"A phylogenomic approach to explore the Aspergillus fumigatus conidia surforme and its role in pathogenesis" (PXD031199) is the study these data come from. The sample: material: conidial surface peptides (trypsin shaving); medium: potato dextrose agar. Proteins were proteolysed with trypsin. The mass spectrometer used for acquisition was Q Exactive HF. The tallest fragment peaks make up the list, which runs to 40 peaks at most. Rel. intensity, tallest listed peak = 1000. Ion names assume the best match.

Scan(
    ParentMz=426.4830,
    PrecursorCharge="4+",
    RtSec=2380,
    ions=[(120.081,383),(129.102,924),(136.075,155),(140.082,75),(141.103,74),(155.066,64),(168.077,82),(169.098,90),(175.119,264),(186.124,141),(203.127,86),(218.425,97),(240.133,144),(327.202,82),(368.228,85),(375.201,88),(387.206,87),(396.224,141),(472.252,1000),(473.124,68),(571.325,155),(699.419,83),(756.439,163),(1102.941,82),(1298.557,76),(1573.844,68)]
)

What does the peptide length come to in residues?
It contains 15 residues.

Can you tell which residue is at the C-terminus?
Arginine, symbol R.

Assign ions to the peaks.
175.119 → y1+
375.201 → y3+
472.252 → y4+
571.325 → y5+
699.419 → y6+
756.439 → y7+
240.133 → b2-H2O+
387.206 → b3-H2O+
141.103 → internal PA-CO
169.098 → internal PA
186.124 → internal GK
120.081 → immonium F

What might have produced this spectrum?
EKFETAIQGKVPAER 0.99